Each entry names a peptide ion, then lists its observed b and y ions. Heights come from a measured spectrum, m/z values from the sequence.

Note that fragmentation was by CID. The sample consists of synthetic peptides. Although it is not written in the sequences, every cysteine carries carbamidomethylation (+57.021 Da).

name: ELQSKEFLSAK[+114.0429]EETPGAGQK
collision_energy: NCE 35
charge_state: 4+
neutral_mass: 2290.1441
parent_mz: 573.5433
mass_to_charge 230.629; ab 1; id y(5)++
mass_to_charge 243.134; ab 4; id b(2)
mass_to_charge 275.171; ab 2; id y(2)
mass_to_charge 279.156; ab 57; id y(6)++
mass_to_charge 329.680; ab 5; id y(7)++
mass_to_charge 332.193; ab 3; id y(3)
mass_to_charge 358.185; ab 2; id b(6)++
mass_to_charge 371.193; ab 3; id b(3)
mass_to_charge 386.863; ab 3; id y(10)+++
mass_to_charge 394.201; ab 2; id y(8)++
mass_to_charge 403.230; ab 3; id y(4)
mass_to_charge 410.542; ab 4; id y(11)+++
mass_to_charge 431.719; ab 2; id b(7)++
mass_to_charge 439.553; ab 15; id y(12)+++
mass_to_charge 458.225; ab 3; id b(4)
mass_to_charge 459.245; ab 4; id b(11)+++
mass_to_charge 460.251; ab 16; id y(5)
mass_to_charge 477.248; ab 7; id y(13)+++
mass_to_charge 488.261; ab 13; id b(8)++
mass_to_charge 502.260; ab 7; id b(12)+++
mass_to_charge 526.270; ab 4; id y(14)+++
mass_to_charge 531.777; ab 8; id b(9)++
mass_to_charge 545.274; ab 12; id b(13)+++
mass_to_charge 557.304; ab 62; id y(6)
mass_to_charge 567.295; ab 3; id b(10)++
mass_to_charge 579.791; ab 9; id y(10)++
mass_to_charge 586.320; ab 2; id b(5)
mass_to_charge 611.307; ab 3; id b(15)+++
mass_to_charge 611.983; ab 5; id y(16)+++
mass_to_charge 615.310; ab 25; id y(11)++
mass_to_charge 630.314; ab 4; id b(16)+++
mass_to_charge 640.994; ab 10; id y(17)+++
mass_to_charge 653.993; ab 4; id b(17)+++
mass_to_charge 658.826; ab 100; id y(12)++
mass_to_charge 673.001; ab 9; id b(18)+++
mass_to_charge 683.680; ab 26; id y(18)+++
mass_to_charge 688.364; ab 9; id b(11)++
mass_to_charge 715.362; ab 19; id b(6)
mass_to_charge 721.374; ab 6; id y(19)+++
mass_to_charge 752.886; ab 6; id b(12)++
mass_to_charge 787.394; ab 4; id y(8)
mass_to_charge 788.902; ab 3; id y(14)++
mass_to_charge 817.407; ab 4; id b(13)++
mass_to_charge 862.430; ab 3; id b(7)
mass_to_charge 867.931; ab 16; id b(14)++
mass_to_charge 916.437; ab 9; id y(9)
mass_to_charge 917.471; ab 6; id y(16)++
mass_to_charge 975.515; ab 3; id b(8)
END

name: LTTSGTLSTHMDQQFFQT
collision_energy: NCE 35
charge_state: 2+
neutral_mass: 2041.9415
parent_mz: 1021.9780
mass_to_charge 395.193; ab 16; id y(3)
mass_to_charge 403.219; ab 1; id b(4)
mass_to_charge 460.240; ab 2; id b(5)
mass_to_charge 542.261; ab 12; id y(4)
mass_to_charge 561.288; ab 3; id b(6)
mass_to_charge 591.256; ab 1; id y(9)++
mass_to_charge 670.320; ab 14; id y(5)
mass_to_charge 674.372; ab 4; id b(7)
mass_to_charge 685.296; ab 1; id y(11)++
mass_to_charge 687.322; ab 2; id b(13)++
mass_to_charge 741.838; ab 9; id y(12)++
mass_to_charge 751.351; ab 20; id b(14)++
mass_to_charge 761.404; ab 5; id b(8)
mass_to_charge 792.362; ab 1; id y(13)++
mass_to_charge 798.378; ab 15; id y(6)
mass_to_charge 820.872; ab 2; id y(14)++
mass_to_charge 824.885; ab 62; id b(15)++
mass_to_charge 862.452; ab 6; id b(9)
mass_to_charge 864.388; ab 4; id y(15)++
mass_to_charge 898.420; ab 66; id b(16)++
mass_to_charge 913.405; ab 3; id y(7)
mass_to_charge 914.912; ab 5; id y(16)++
mass_to_charge 962.449; ab 100; id b(17)++
mass_to_charge 965.436; ab 2; id y(17)++
mass_to_charge 999.511; ab 10; id b(10)
mass_to_charge 1044.446; ab 2; id y(8)
mass_to_charge 1130.551; ab 11; id b(11)
mass_to_charge 1181.504; ab 8; id y(9)
mass_to_charge 1245.578; ab 28; id b(12)
mass_to_charge 1282.552; ab 7; id y(10)
mass_to_charge 1369.584; ab 22; id y(11)
mass_to_charge 1373.637; ab 40; id b(13)
mass_to_charge 1482.668; ab 6; id y(12)
mass_to_charge 1501.695; ab 62; id b(14)
mass_to_charge 1583.716; ab 3; id y(13)
mass_to_charge 1640.737; ab 3; id y(14)
mass_to_charge 1648.764; ab 69; id b(15)
mass_to_charge 1727.769; ab 2; id y(15)
mass_to_charge 1795.832; ab 56; id b(16)
END

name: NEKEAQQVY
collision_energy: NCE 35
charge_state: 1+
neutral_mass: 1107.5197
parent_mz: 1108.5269
mass_to_charge 372.188; ab 1; id b(3)
mass_to_charge 501.230; ab 11; id b(4)
mass_to_charge 537.267; ab 2; id y(4)
mass_to_charge 572.267; ab 12; id b(5)
mass_to_charge 608.304; ab 1; id y(5)
mass_to_charge 700.326; ab 20; id b(6)
mass_to_charge 828.385; ab 21; id b(7)
mass_to_charge 865.441; ab 22; id y(7)
mass_to_charge 927.453; ab 100; id b(8)
mass_to_charge 994.484; ab 4; id y(8)
END

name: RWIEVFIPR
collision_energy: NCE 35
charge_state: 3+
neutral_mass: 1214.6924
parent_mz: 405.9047
mass_to_charge 175.119; ab 2; id y(1)
mass_to_charge 193.132; ab 4; id y(3)++
mass_to_charge 266.666; ab 84; id y(4)++
mass_to_charge 272.172; ab 61; id y(2)
mass_to_charge 293.161; ab 22; id b(4)++
mass_to_charge 316.200; ab 37; id y(5)++
mass_to_charge 343.188; ab 58; id b(2)
mass_to_charge 380.721; ab 2; id y(6)++
mass_to_charge 385.256; ab 53; id y(3)
mass_to_charge 416.229; ab 41; id b(6)++
mass_to_charge 437.263; ab 1; id y(7)++
mass_to_charge 456.272; ab 16; id b(3)
mass_to_charge 472.771; ab 35; id b(7)++
mass_to_charge 530.303; ab 11; id y(8)++
mass_to_charge 532.324; ab 100; id y(4)
mass_to_charge 585.314; ab 87; id b(4)
mass_to_charge 631.393; ab 19; id y(5)
mass_to_charge 684.383; ab 58; id b(5)
mass_to_charge 831.451; ab 13; id b(6)
END

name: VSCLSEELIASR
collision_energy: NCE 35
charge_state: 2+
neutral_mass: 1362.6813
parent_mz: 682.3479
mass_to_charge 262.151; ab 23; id y(2)
mass_to_charge 333.188; ab 69; id y(3)
mass_to_charge 347.138; ab 10; id b(3)
mass_to_charge 446.272; ab 48; id y(4)
mass_to_charge 460.222; ab 15; id b(4)
mass_to_charge 547.254; ab 4; id b(5)
mass_to_charge 559.356; ab 26; id y(5)
mass_to_charge 589.298; ab 68; id y(10)++
mass_to_charge 632.814; ab 16; id y(11)++
mass_to_charge 688.399; ab 14; id y(6)
mass_to_charge 805.340; ab 9; id b(7)
mass_to_charge 817.441; ab 33; id y(7)
mass_to_charge 904.473; ab 100; id y(8)
mass_to_charge 918.424; ab 30; id b(8)
mass_to_charge 1017.557; ab 31; id y(9)
mass_to_charge 1031.508; ab 50; id b(9)
mass_to_charge 1102.545; ab 23; id b(10)
mass_to_charge 1177.588; ab 8; id y(10)
mass_to_charge 1189.577; ab 5; id b(11)
mass_to_charge 1264.620; ab 2; id y(11)
END

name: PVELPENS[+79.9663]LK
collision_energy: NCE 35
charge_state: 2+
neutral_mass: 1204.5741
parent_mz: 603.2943
mass_to_charge 197.128; ab 18; id b(2)
mass_to_charge 260.197; ab 6; id y(2)
mass_to_charge 326.171; ab 43; id b(3)
mass_to_charge 384.170; ab 3; id y(6)++
mass_to_charge 427.195; ab 4; id y(3)
mass_to_charge 439.255; ab 53; id b(4)
mass_to_charge 440.712; ab 9; id y(7)++
mass_to_charge 505.234; ab 13; id y(8)++
mass_to_charge 536.308; ab 6; id b(5)
mass_to_charge 541.238; ab 11; id y(4)
mass_to_charge 554.768; ab 100; id y(9)++
mass_to_charge 665.350; ab 4; id b(6)
mass_to_charge 670.281; ab 7; id y(5)
mass_to_charge 767.333; ab 97; id y(6)
mass_to_charge 779.393; ab 3; id b(7)
mass_to_charge 880.418; ab 30; id y(7)
mass_to_charge 946.392; ab 3; id b(8)
mass_to_charge 1009.460; ab 28; id y(8)
mass_to_charge 1059.476; ab 5; id b(9)
mass_to_charge 1108.529; ab 5; id y(9)
END

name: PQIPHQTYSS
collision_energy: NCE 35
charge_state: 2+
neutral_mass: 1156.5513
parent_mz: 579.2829
mass_to_charge 193.082; ab 12; id y(2)
mass_to_charge 226.119; ab 80; id b(2)
mass_to_charge 339.203; ab 65; id b(3)
mass_to_charge 351.190; ab 10; id b(6)++
mass_to_charge 356.145; ab 10; id y(3)
mass_to_charge 401.714; ab 17; id b(7)++
mass_to_charge 410.185; ab 2; id y(7)++
mass_to_charge 436.255; ab 6; id b(4)
mass_to_charge 457.193; ab 18; id y(4)
mass_to_charge 483.246; ab 53; id b(8)++
mass_to_charge 526.762; ab 75; id b(9)++
mass_to_charge 530.757; ab 15; id y(9)++
mass_to_charge 573.314; ab 15; id b(5)
mass_to_charge 701.373; ab 45; id b(6)
mass_to_charge 722.310; ab 13; id y(6)
mass_to_charge 802.421; ab 20; id b(7)
mass_to_charge 819.363; ab 100; id y(7)
mass_to_charge 932.447; ab 42; id y(8)
mass_to_charge 965.484; ab 22; id b(8)
mass_to_charge 1052.516; ab 3; id b(9)
mass_to_charge 1060.506; ab 2; id y(9)
END

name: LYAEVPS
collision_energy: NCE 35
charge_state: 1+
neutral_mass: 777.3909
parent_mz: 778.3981
mass_to_charge 302.171; ab 1; id y(3)
mass_to_charge 477.234; ab 5; id b(4)
mass_to_charge 576.303; ab 100; id b(5)
mass_to_charge 673.356; ab 2; id b(6)
END

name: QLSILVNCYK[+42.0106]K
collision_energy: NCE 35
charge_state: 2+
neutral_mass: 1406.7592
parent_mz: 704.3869
mass_to_charge 242.150; ab 6; id b(2)
mass_to_charge 317.218; ab 4; id y(2)
mass_to_charge 329.182; ab 4; id b(3)
mass_to_charge 427.215; ab 2; id y(6)++
mass_to_charge 442.266; ab 4; id b(4)
mass_to_charge 480.282; ab 6; id y(3)
mass_to_charge 483.758; ab 2; id y(7)++
mass_to_charge 540.299; ab 3; id y(8)++
mass_to_charge 555.350; ab 8; id b(5)
mass_to_charge 583.816; ab 4; id y(9)++
mass_to_charge 640.312; ab 18; id y(4)
mass_to_charge 654.419; ab 10; id b(6)
mass_to_charge 754.355; ab 100; id y(5)
mass_to_charge 768.461; ab 3; id b(7)
mass_to_charge 853.424; ab 67; id y(6)
mass_to_charge 966.508; ab 63; id y(7)
mass_to_charge 1079.592; ab 11; id y(8)
mass_to_charge 1091.555; ab 2; id b(9)
mass_to_charge 1166.624; ab 37; id y(9)
mass_to_charge 1261.661; ab 14; id b(10)
END

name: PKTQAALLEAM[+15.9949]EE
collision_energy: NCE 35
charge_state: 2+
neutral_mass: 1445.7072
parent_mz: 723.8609
mass_to_charge 226.155; ab 4; id b(2)
mass_to_charge 277.103; ab 12; id y(2)
mass_to_charge 299.171; ab 1; id b(6)++
mass_to_charge 327.203; ab 2; id b(3)
mass_to_charge 355.713; ab 1; id b(7)++
mass_to_charge 412.255; ab 1; id b(8)++
mass_to_charge 424.138; ab 19; id y(3)
mass_to_charge 455.261; ab 7; id b(4)
mass_to_charge 476.777; ab 10; id b(9)++
mass_to_charge 495.176; ab 21; id y(4)
mass_to_charge 512.295; ab 1; id b(10)++
mass_to_charge 526.298; ab 17; id b(5)
mass_to_charge 585.813; ab 18; id b(11)++
mass_to_charge 597.336; ab 52; id b(6)
mass_to_charge 624.218; ab 21; id y(5)
mass_to_charge 650.334; ab 100; id b(12)++
mass_to_charge 675.334; ab 6; id y(12)++
mass_to_charge 710.420; ab 62; id b(7)
mass_to_charge 737.302; ab 20; id y(6)
mass_to_charge 823.504; ab 82; id b(8)
mass_to_charge 850.386; ab 22; id y(7)
mass_to_charge 921.423; ab 11; id y(8)
mass_to_charge 952.546; ab 63; id b(9)
mass_to_charge 992.461; ab 7; id y(9)
mass_to_charge 1023.583; ab 35; id b(10)
mass_to_charge 1120.519; ab 2; id y(10)
mass_to_charge 1170.619; ab 20; id b(11)
mass_to_charge 1221.567; ab 3; id y(11)
mass_to_charge 1299.661; ab 10; id b(12)
END